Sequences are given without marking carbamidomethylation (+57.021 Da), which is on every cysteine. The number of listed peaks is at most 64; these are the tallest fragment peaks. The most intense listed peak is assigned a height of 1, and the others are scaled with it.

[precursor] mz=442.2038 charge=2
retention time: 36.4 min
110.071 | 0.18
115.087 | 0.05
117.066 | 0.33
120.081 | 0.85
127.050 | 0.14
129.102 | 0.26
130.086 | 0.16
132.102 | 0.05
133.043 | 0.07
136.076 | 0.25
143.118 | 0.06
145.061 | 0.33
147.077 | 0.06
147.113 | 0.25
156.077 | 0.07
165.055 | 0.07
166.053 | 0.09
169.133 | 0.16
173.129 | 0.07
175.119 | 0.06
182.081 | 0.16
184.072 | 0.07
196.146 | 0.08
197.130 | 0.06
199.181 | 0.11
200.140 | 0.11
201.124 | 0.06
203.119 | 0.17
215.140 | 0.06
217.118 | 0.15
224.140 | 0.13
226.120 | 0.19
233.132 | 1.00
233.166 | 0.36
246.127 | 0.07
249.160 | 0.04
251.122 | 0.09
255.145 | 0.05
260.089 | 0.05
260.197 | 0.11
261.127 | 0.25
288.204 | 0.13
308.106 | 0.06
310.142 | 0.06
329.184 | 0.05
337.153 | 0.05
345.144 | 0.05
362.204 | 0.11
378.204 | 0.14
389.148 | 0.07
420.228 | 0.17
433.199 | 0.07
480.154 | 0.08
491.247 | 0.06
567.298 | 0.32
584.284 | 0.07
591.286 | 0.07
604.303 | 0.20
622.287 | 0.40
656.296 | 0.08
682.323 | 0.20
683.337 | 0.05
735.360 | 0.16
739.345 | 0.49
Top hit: GSGDFCIK (0.99)
Elemental formula: C37H58N10O13S | Calculated monoisotopic mass: 882.3906 Da | Mass error: +2.8 ppm | Share of listed intensity explained: 39% | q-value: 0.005 | Protein: Adenosylhomocysteinase-like 2b (ahcyl2b, Q6PC06) | Residues: 162-169 | Species: Danio rerio | Precursor neutral mass: 882.393 Da
Explained peaks: imm F at 120.081, y6 at 739.345, b2 at 145.061, a2 at 117.066, y4 at 567.298, y1-H2O at 129.102, y1 at 147.113, y5 at 682.323, y3 at 420.228, y1-NH3 at 130.086, b2-H2O at 127.050, y2 at 260.197, int(GDFC) at 480.154, imm C(cam) at 133.043, b3-H2O at 184.072, precursor-H2O²⁺ at 433.199, int(SGD) at 260.089

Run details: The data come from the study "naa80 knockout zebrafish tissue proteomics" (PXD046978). Species: Danio rerio. Zebrafish carrying CRISPR knockout alleles of naa80, the actin N-terminal acetyltransferase, were used to test whether Naa80 acetylates actins in vivo. Skeletal muscle, heart and gut from wild-type, heterozygous and homozygous (two allele) adult fish were analysed by shotgun proteomics to read actin N-terminal acetylation status. Conditions of this sample: material: gut; genotype: wild type. The digestion used trypsin. Note that the data were acquired on Orbitrap Exploris 480 with HCD fragmentation.